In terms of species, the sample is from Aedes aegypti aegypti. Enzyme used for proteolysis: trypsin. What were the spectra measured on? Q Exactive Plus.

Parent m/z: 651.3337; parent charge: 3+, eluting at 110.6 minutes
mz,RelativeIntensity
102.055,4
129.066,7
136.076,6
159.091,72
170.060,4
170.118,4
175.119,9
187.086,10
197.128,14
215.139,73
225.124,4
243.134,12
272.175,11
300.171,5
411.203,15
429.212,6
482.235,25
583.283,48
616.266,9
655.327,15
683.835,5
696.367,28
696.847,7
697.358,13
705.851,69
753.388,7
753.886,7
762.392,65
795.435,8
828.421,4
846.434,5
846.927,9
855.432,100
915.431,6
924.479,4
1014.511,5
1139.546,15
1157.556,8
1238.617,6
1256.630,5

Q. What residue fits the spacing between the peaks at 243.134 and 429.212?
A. Subtraction gives 186.078, which matches the residue mass of tryptophan (W) (186.079).

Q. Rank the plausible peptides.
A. EIWLTNRDEVLTGSYR
Assignment confidence: confident, 99%

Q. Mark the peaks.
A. y1+ +R (175.12) | y4+ +GSY (482.24) | y5+ +T (583.28) | y6+ +L (696.37) | y7+ +V (795.44) | y8+ +E (924.48) | y11++ +NRD (655.33) | y12++ +T (705.85) | y13++ +L (762.39) | y14++ +W (855.43) | b2+ +EI (243.13) | b3+ +W (429.21) | b9+ (1157.56) | b10+ +V (1256.63) | y12-H2O++ (696.85) | y13-H2O++ (753.39) | y13-NH3++ (753.89) | y14-H2O++ (846.43) | y14-NH3++ (846.93) | b2-H2O+ (225.12) | b3-H2O+ (411.20) | b9-H2O+ (1139.55) | b10-H2O+ (1238.62) | a1+ (102.06) | a2+ (215.14) | int(IW-CO) (272.18) | int(IW) (300.17) | imm. Y (136.08) | imm. W (159.09)

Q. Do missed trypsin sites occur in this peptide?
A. Cleavage was missed after R7, for a total of 1.

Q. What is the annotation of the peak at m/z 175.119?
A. mz=175.119; ion=y1+; description=the last residue (R), charge 1+

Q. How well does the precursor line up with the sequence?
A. The m/z calculates to 651.3339, so the error is -0.3 ppm.